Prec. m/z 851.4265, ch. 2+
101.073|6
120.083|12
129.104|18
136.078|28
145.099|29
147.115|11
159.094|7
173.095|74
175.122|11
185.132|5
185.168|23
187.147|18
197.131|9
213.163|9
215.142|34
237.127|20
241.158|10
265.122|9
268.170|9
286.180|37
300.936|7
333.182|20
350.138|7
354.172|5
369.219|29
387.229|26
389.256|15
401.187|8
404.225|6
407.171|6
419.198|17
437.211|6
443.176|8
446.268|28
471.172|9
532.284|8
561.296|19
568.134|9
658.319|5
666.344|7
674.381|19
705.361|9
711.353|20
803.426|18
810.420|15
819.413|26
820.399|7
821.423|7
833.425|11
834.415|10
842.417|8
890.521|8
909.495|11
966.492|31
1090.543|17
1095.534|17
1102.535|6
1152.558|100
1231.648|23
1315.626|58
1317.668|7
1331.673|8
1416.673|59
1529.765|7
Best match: TAITYGEYELDLGEK [almost certain]
PTMs: none | Elemental formula: C76H116N16O28 | Calculated mass: 1700.8145 Da | Precursor mass error: +14.1 ppm | Cleavages seen: 12 of 14 | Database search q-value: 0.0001 | Taxon: Brochothrix thermosphacta | Observed mass: 1700.838 Da | Order not fixed by the main ion series: T1-A2, G13-E14
Marked peaks:
y1: 147.12
y3: 333.18
y4: 446.27
y5: 561.30
y6: 674.38
y7: 803.43
y8: 966.49
y9: 1095.53
y10: 1152.56
y11: 1315.63
y11^2: 658.32
y12: 1416.67
y13: 1529.77
b2: 173.10
b3: 286.18
b4: 387.23
y1-18: 129.10
b3-18: 268.17
b4-18: 369.22
b5-18: 532.28
a2: 145.10
precursor-18^2: 842.42
int. AI: 185.13
int. IT-28: 187.15
int. IT-18: 197.13
int. IT: 215.14
int. TY-28: 237.13
int. TY: 265.12
int. YGE: 350.14
Y immonium: 136.08

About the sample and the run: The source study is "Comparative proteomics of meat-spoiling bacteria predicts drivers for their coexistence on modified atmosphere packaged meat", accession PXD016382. Sample conditions: material: bacterial cells; medium: meat simulation medium; time: exponential growth phase. Protein cleavage by trypsin. The instrument was Q Exactive HF-X, and the fragmentation method was HCD.